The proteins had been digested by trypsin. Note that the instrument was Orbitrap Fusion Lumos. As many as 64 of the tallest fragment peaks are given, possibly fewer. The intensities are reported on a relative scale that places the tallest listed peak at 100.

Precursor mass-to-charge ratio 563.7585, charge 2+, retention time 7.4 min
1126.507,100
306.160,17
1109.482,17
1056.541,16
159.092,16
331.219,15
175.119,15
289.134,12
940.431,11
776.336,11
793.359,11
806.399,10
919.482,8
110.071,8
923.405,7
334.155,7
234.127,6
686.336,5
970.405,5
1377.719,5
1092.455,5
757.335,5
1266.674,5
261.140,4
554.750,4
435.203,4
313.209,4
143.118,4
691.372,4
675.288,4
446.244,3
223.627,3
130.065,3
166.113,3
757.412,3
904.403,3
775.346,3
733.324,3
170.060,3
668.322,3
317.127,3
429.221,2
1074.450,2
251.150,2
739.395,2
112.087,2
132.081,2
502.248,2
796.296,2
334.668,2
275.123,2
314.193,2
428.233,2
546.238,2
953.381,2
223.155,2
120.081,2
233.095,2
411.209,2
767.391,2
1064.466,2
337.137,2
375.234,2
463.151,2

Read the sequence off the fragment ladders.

A precursor at m/z 563.7585 with charge 2+ means a neutral mass of 1125.502 Da.

The y ladder begins at 19.018 (water plus a proton) and is read from the C-terminus:
y1 175.119: +156.101 = R
y2 331.219: +156.100 = R
y3 446.244: +115.025 = D
y? 793.359: +347.115 = a gap of unknown composition
y? 940.431: +147.072 = F
Delta mass, final y ion to intact peptide (MH+): 186.08 = W

For the b series, read from the N-terminus and start from a proton (1.007):
b2 334.155: +333.148 = maybe F + W; order not shown
b3 435.203: +101.048 = T
b? 796.296: +361.093 = a gap of unknown composition
Step from the last b ion to MH+ less water: 312.20 = a gap consistent with R + R

Between the cleavages of b 435.203 and y 446.244, by the precursor mass: 246.07 = maybe D + M; order not shown

Result: WFT<246.07>DRR, incomplete where a mass is shown.

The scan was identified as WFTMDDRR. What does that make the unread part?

Gap 246.07 -> MD (246.067)
The peptide's calculated mass is 1125.503 Da.

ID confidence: confident, 99%
Identified fragments:
* 175.119 = y1 +R
* 331.219 = y2 +R
* 446.244 = y3 +D
* 793.359 = y6 +TMD
* 940.431 = y7 +F
* 334.155 = b2 +WF
* 435.203 = b3 +T
* 796.296 = b6 +MDD
* 313.209 = y2-H2O
* 314.193 = y2-NH3
* 428.233 = y3-H2O
* 429.221 = y3-NH3
* 675.288 = y5-NH3
* 775.346 = y6-H2O
* 776.336 = y6-NH3
* 923.405 = y7-NH3
* 306.160 = a2
* 554.750 = p-H2O++
* 1126.507 = p
* 463.151 = int TMDD
* 112.087 = imm(R-NH3)
* 120.081 = imm(F)
* 159.092 = imm(W)